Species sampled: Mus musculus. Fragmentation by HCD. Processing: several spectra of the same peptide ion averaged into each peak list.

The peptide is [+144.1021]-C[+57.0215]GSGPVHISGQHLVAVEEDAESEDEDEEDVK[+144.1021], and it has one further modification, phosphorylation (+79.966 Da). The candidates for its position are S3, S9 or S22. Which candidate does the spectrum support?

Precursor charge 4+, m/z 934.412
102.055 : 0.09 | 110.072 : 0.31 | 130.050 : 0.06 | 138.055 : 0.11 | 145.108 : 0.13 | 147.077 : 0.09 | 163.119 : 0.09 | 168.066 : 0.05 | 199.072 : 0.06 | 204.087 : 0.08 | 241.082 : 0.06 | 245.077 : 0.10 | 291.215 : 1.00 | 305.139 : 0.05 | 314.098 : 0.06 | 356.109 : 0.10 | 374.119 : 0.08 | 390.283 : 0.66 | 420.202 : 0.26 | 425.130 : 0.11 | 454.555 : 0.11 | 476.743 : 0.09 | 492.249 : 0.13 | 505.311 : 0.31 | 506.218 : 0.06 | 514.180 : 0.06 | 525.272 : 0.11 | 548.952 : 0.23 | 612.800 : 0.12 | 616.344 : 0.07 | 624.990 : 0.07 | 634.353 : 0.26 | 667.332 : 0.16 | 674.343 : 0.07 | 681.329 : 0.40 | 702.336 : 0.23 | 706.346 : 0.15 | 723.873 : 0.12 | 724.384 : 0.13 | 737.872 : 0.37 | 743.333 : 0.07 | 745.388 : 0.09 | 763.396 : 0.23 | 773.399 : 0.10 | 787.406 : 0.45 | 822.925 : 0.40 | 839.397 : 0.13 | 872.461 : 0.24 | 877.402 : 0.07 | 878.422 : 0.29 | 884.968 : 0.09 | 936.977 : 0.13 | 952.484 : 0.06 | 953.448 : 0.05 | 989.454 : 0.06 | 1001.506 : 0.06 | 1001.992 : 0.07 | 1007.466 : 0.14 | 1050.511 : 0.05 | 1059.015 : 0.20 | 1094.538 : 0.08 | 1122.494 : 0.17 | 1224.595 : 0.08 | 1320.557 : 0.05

The modification must be on S22, not on S9, to fit b12 2+ at 681.329, b14 2+ at 787.406 and b15 2+ at 822.925. Placement on S22 fits b12 2+ at 681.329, b14 2+ at 787.406 and b15 2+ at 822.925; placement on S3 does not. The site is S22, that is, [+144.1021]-C[+57.0215]GSGPVHISGQHLVAVEEDAES[+79.9663]EDEDEEDVK[+144.1021].

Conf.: 99%
Interpreted peaks: imm(E) 102.055, imm(H) 110.072, tag ion 145.108, internal ED 245.077, y1 291.215, b1 305.139, internal EED-H2O 356.109, internal EED 374.119, y2 390.283, b7 2+ 420.202, b12 3+ 454.555, b8 2+ 476.743, b13 3+ 492.249, y3 505.311, b4 506.218, b14 3+ 525.272, b15 3+ 548.952, b11 2+ 612.800, y4-H2O 616.344, b17 3+ 624.990, y4 634.353, a6 674.343, b12 2+ 681.329, b6 702.336, b19 3+ 706.346, b13 2+ 737.872, y5-H2O 745.388, y5 763.396, b14 2+ 787.406, b15 2+ 822.925, b7 839.397, b16 2+ 872.461, y6 878.422, b17 2+ 936.977, b8 952.484, y7-H2O 989.454, b18 2+ 1001.506, b18 2+ isotope 1001.992, y7 1007.466, b19-NH3 2+ 1050.511, b19 2+ 1059.015, b20 2+ 1094.538, y8 1122.494, b11 1224.595, y10-H3PO4 1320.557